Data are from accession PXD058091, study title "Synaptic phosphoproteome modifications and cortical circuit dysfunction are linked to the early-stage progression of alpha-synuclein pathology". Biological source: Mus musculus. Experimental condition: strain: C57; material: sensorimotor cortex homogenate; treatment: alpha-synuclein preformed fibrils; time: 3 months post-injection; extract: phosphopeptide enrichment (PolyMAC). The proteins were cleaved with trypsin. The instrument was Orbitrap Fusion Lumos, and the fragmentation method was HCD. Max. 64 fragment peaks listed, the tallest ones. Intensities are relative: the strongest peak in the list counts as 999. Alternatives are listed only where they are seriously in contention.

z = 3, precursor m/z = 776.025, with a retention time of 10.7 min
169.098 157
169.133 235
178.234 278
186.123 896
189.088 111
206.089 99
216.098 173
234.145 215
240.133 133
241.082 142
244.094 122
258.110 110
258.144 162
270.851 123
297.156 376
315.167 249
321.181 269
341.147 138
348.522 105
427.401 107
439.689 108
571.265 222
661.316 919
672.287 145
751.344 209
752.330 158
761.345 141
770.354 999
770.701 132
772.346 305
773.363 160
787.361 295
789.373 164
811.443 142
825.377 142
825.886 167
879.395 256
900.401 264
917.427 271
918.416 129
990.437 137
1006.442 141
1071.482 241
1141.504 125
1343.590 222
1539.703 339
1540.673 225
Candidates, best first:
1. GKESQEQPVSDSHQQPNESSK, almost certain, 99%
Modified residues: none; Calculated monoisotopic mass: 2325.0469 Da; Intensity explained: 72%; Bonds covered: 10 of 20; Protein match: SPARC-like protein 1 (Sparcl1, P70663); Location: 152-172; Protein's organism: Mus musculus
Peaks accounted for:
169.098 157 b2-NH3+
169.133 235 unassigned
178.234 278 unassigned
186.123 896 b2+
189.088 111 unassigned
206.089 99 unassigned
216.098 173 int(SQ)
234.145 215 y2+
240.133 133 int(KE-H2O)
241.082 142 unassigned
244.094 122 int(NE)
258.110 110 int(QE)
258.144 162 int(KE)
270.851 123 unassigned
297.156 376 b3-H2O+
315.167 249 b3+
321.181 269 y3+
341.147 138 int(PNE)
348.522 105 unassigned
427.401 107 unassigned
439.689 108 unassigned
571.265 222 y10++
661.316 919 y6+
672.287 145 y12++
751.344 209 unassigned
752.330 158 unassigned
761.345 141 y14-H2O++
770.354 999 y14++
770.701 132 unassigned
772.346 305 y7-NH3+
773.363 160 unassigned
787.361 295 b7+
789.373 164 y7+
811.443 142 unassigned
825.377 142 y15-H2O++
825.886 167 y15-H2O++ 13C
879.395 256 unassigned
900.401 264 y8-NH3+
917.427 271 y8+
918.416 129 unassigned
990.437 137 unassigned
1006.442 141 y18++
1071.482 241 unassigned
1141.504 125 y10+
1343.590 222 y12+
1539.703 339 y14+
1540.673 225 unassigned